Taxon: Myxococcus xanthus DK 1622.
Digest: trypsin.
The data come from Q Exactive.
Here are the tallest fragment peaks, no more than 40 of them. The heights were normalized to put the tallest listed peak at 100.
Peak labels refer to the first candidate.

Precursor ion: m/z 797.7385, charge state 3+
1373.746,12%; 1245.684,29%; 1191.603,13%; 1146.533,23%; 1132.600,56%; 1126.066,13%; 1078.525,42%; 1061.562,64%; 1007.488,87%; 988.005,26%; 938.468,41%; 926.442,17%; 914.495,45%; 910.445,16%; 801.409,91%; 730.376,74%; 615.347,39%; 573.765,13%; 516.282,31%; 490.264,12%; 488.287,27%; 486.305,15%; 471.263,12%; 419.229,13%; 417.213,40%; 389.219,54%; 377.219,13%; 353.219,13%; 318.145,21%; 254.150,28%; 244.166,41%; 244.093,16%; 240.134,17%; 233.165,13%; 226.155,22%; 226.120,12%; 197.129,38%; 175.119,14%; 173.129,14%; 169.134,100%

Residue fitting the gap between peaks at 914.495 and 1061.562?
They sit 147.067 apart, and that matches phenylalanine (F) (residue mass 147.068).

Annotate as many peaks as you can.
244.166 (y2 +PK), 486.305 (y4 +NK), 615.347 (y5 +E), 730.376 (y6 +N(deam)), 801.409 (y7 +A), 914.495 (y8 +L), 1061.562 (y9 +F), 1132.600 (y10 +A), 1245.684 (y11 +L), 1373.746 (y12 +Q), 938.468 (y17^2+), 988.005 (y18^2+ +V), 318.145 (b3 +YGP), 417.213 (b4 +V), 516.282 (b5 +V), 1146.533 (b11), 226.155 (y2-H2O), 389.219 (a4), 488.287 (a5), 169.134 (internal PV-CO), 197.129 (internal PV), 244.093 (internal EN), 254.150 (internal GPV), 353.219 (internal GPVV)

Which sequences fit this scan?
YGPVVGGEMQQLAFLAN(deam)ENKPK - 0.98

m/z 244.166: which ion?
The peak at m/z 244.166 is the ion y2, which here means the last 2 residues (PK), charge 1+.

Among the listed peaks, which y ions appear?
y2, y4, y5, y6, y7, y8, y9, y10, y11, y12, y17 and y18.